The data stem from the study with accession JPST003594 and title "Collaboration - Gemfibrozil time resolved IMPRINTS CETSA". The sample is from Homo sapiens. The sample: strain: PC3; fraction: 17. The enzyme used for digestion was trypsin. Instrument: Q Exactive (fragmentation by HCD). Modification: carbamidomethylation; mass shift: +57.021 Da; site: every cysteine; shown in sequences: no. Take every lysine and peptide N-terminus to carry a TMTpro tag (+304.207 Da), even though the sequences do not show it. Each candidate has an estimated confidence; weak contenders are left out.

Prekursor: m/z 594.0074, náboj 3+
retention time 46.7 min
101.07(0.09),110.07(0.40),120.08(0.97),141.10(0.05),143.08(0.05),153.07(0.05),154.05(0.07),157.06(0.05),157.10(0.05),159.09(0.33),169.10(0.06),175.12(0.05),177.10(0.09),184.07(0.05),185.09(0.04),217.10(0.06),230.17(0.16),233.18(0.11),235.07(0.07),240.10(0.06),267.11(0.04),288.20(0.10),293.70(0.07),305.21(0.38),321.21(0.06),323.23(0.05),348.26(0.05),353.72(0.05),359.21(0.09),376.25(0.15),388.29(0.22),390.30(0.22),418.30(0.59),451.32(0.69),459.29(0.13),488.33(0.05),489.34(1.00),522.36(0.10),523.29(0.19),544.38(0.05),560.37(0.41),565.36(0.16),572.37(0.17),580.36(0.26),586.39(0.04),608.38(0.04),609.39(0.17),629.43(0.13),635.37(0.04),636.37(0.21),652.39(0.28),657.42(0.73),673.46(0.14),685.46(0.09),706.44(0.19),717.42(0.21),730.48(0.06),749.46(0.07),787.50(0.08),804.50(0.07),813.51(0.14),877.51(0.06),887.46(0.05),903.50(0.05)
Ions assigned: 101.07: imm. Q, 110.07: imm. H, 159.09: imm. W, 305.21: intact tag, 348.26: a1, 359.21: y3 2+, 376.25: b1, 451.32: y1, 459.29: b2-CH4SO, 523.29: b2, 572.37: b3-CH4SO, 580.36: y2, 608.38: a3, 636.37: b3, 685.46: b4-CH4SO, 717.42: y3, 749.46: b4, 813.51: b5-CH4SO, 877.51: b5, 903.50: y4
Suggested sequence: AM(ox)LLQWHEK
Match confidence: 99%
Molecular formula: C69[13C]14H132N16[15N]4O20S
Protein: Actin-related protein 2/3 complex subunit 5 (ARPC5, O15511)
Location: 123-131
Organism: Homo sapiens
Neutral mass: 1779.000 Da
Stretches of unproven order: none